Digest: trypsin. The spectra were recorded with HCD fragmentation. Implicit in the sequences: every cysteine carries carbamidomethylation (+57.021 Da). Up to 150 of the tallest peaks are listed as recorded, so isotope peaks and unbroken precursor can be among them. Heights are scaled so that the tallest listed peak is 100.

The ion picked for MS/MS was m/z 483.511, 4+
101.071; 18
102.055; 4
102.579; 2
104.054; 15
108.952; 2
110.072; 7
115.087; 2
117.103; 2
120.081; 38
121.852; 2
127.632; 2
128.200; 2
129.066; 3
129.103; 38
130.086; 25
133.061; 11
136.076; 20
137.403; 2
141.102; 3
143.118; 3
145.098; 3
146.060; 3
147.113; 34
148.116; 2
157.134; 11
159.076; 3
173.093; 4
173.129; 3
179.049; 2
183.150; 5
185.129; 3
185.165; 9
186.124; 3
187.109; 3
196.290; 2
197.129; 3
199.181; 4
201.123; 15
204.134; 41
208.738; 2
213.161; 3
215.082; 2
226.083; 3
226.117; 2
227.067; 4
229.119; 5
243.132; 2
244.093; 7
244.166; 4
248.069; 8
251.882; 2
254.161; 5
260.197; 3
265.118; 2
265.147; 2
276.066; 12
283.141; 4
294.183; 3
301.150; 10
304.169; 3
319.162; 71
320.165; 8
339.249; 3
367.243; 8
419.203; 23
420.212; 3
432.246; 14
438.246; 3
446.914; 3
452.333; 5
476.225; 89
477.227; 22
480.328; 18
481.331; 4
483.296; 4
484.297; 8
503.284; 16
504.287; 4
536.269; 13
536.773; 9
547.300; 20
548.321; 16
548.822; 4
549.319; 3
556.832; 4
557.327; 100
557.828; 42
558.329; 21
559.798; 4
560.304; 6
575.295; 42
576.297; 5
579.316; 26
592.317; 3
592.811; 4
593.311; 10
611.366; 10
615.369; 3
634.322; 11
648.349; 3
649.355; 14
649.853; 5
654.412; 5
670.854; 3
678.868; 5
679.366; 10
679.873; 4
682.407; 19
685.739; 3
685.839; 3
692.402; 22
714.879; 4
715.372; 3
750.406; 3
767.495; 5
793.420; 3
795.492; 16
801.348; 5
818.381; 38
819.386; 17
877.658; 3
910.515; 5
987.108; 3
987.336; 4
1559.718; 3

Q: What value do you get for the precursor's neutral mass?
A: 1930.015 Da = 4 × (m/z − 1.00728).

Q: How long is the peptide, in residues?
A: It has 17 residues.

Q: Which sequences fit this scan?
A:
1. RFDGVQDPRILMAIN(deam)GK, 99%

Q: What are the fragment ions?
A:
101.071: imm(Q)
104.054: imm(M)
120.081: imm(F)
129.103: y1-H2O
130.086: y1-NH3
147.113: y1
148.116: y1+i
157.134: internal-AI-CO
185.129: internal-AI
186.124: y2-H2O
187.109: y2-NH3
201.123: internal-IN(deam)-CO
204.134: y2
229.119: internal-IN(deam)
244.093: internal-QD
254.161: internal-PR
301.150: y3-H2O
319.162: y3
320.165: y3+i
367.243: internal-PRI
419.203: b3
432.246: y4
476.225: b4
477.227: b4+i
480.328: internal-PRIL
481.331: internal-PRIL+i
503.284: y5
504.287: y5+i
536.269: b9^2
536.773: b9^2+i
547.300: a5
557.327: y10^2
557.828: y10^2+i
558.329: y10^2+2i
575.295: b5
576.297: b5+i
592.317: y16^3
592.811: b10^2
611.366: internal-PRILM
634.322: y6
649.355: b11^2
649.853: b11^2+i
678.868: y12^2
682.407: internal-PRILMA
714.879: b12^2
801.348: b7-NH3
818.381: b7
819.386: b7+i

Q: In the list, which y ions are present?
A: y1, y2, y3, y4, y5, y6, y10, y12 and y16.

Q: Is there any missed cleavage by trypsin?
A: Yes, 2; the enzyme did not cut after R1 and R9.

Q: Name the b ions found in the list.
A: b3, b4, b5, b7, b9, b10, b11 and b12.

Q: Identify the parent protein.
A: Membrane-associated progesterone receptor component 1 (PGRMC1, O00264), residues 80 to 96.